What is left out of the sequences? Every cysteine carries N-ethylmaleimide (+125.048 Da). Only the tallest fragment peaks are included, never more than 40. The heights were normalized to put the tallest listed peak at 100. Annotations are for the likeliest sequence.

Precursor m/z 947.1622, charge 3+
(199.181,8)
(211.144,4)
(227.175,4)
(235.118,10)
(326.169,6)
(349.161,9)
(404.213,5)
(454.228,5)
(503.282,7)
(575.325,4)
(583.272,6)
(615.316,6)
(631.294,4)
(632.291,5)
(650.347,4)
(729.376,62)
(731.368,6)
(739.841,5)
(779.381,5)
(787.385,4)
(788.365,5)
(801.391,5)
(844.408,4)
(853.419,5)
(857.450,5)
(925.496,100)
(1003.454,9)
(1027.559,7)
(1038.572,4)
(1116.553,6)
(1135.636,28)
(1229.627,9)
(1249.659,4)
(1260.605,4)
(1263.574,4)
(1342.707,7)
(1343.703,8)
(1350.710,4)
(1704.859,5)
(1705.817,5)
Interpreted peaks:
199.18 a2
211.14 int. IP
227.18 b2
235.12 int. PH
326.17 int. VPE
349.16 int. PHN
404.21 y3
454.23 int. PEVQ
503.28 y4
575.33 b5
583.27 int. PEVQE
615.32 b12²⁺
631.29 int. PHNPNA
650.35 int. PVPEVQ
729.38 y6
787.39 b15-NH3²⁺
844.41 b16-NH3²⁺
857.45 b8
925.50 y8
1027.56 b10
1038.57 y9
1135.64 y10
1229.63 b12
1249.66 y11
1342.71 b13
1343.70 b13 13C
1350.71 y12
1704.86 b16
Shortlist:
1. LIPHNPNAGLSDLM(ox)TNPIPVPEVQEK | 99%
Calculated mass: 2838.4586 Da
Matched intensity: 84%
Backbone bonds with an ion: 14 of 25
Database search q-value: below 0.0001
Observed mass: 2838.465 Da
Residues whose order the peaks leave open: P3-N5, P6-A8, G9-L10, S11-D12, P19-V20, P21-E22, Q24-K26

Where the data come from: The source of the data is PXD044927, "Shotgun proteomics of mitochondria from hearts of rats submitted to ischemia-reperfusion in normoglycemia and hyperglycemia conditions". The sample material stems from Rattus norvegicus. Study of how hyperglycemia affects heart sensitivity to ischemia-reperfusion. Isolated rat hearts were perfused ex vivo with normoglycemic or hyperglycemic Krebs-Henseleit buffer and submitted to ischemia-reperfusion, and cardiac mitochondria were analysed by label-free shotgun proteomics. The enzyme used for digestion was trypsin. Spectrometer: Q Exactive HF.